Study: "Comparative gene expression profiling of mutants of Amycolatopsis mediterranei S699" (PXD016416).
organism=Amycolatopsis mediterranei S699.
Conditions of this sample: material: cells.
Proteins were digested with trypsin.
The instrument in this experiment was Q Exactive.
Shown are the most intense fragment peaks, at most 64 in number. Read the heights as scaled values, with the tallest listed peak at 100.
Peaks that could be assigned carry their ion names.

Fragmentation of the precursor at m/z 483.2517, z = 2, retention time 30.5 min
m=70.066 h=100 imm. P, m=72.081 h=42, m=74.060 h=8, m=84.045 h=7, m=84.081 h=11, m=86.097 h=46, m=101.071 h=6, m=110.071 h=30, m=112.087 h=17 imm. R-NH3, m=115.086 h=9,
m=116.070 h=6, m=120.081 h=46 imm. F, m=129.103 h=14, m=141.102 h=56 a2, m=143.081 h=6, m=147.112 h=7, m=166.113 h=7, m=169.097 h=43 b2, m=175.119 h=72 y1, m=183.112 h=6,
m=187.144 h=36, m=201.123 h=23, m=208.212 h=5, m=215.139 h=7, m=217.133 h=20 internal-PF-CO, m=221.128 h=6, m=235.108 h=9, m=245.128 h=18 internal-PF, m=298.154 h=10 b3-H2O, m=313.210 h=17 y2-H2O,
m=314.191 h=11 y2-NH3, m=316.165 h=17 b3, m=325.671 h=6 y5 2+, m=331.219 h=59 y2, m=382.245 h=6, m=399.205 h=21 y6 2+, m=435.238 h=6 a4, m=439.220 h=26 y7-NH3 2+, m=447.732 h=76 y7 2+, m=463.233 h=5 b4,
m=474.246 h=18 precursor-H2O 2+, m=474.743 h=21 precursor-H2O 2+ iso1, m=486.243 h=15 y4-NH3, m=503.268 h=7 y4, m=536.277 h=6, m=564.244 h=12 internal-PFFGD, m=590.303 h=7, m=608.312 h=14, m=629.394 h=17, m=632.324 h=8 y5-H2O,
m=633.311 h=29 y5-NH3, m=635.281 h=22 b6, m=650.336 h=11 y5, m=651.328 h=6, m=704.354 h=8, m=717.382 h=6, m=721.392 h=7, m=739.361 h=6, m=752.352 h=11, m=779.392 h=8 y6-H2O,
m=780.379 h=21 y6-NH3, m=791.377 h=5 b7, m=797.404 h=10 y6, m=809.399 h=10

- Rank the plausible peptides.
  APFFGDRR (0.99)

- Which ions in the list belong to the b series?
  b2, b3, b4, b6 and b7.

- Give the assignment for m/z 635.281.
  mz=635.281; ion=b6; description=the first 6 residues (APFFGD), charge 1+

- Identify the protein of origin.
  Chaperonin GroEL (groEL, A0A9R0U687), residues 276 to 283.